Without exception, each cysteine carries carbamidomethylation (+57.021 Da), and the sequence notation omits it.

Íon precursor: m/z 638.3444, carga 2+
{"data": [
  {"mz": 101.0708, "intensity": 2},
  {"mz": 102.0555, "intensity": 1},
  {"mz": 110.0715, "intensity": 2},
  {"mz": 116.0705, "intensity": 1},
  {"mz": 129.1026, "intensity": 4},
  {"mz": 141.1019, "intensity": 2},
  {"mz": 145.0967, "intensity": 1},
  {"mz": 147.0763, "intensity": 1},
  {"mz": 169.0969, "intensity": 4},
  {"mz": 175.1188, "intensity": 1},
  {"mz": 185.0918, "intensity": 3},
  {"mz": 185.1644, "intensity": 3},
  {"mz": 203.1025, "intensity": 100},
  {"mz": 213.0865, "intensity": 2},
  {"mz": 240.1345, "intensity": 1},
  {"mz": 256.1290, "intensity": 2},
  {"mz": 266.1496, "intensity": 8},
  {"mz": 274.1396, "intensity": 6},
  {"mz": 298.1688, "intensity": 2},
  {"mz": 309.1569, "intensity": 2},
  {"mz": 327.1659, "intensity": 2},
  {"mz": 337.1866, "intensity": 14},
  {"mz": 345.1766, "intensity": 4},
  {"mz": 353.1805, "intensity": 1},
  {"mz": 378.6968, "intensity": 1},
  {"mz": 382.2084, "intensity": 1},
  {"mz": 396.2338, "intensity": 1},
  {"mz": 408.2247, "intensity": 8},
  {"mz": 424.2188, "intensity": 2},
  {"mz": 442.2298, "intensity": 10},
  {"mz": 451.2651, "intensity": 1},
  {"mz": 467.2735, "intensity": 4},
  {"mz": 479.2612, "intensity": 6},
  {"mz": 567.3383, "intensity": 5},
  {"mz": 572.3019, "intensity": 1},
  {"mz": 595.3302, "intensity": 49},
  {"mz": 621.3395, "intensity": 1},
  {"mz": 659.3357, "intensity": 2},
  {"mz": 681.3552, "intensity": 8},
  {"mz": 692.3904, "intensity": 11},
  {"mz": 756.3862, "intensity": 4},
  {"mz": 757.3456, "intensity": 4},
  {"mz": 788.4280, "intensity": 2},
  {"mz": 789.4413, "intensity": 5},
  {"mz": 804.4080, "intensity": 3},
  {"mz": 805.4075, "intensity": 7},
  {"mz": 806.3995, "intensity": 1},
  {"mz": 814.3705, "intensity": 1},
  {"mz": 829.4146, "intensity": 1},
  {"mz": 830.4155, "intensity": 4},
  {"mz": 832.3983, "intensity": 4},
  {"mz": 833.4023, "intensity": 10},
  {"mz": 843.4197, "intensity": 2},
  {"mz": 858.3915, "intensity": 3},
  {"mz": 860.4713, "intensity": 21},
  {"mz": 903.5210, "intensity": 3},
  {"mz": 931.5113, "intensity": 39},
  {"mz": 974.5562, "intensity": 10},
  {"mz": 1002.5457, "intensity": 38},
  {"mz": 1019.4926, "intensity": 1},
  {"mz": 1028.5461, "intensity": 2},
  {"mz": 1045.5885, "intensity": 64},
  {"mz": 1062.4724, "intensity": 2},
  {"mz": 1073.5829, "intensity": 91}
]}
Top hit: RAPAAQPPAAAAPS (99%)
Modifications: none
Elemental formula: C55H90N18O17
Monoisotopic mass: 1274.6731 Da
Error: +0.9 ppm
Backbone bonds with an ion: 8 of 13
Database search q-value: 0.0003
Measured neutral mass: 1274.674 Da
Order not fixed by the main ion series: R1-A4, P13-S14
Interpreted peaks: y2 203.1025; b12 1073.5829; a12 1045.5885; b6 595.3302; b10 931.5113; b11 1002.5457; b9 860.4713; PPAA internal 337.1866; a11 974.5562; PPAAA internal 408.2247; y8 681.3552; PPA internal 266.1496; y3 274.1396; PPAAAA internal 479.2612; b8 789.4413; a6 567.3383; AP internal 169.0969; y4 345.1766; b5 467.2735; y2-H2O 185.0918; a10 903.5210; y4-H2O 327.1659; AP-CO internal 141.1019; y3-H2O 256.1290; immonium Q 101.0708; APA internal 240.1345; b4 396.2338; PAAAA internal 382.2084

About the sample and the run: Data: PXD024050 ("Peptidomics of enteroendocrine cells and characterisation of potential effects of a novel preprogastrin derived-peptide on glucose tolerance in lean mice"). Material from Mus musculus was analysed. No protease was added before measurement. Analysis was carried out on Q Exactive.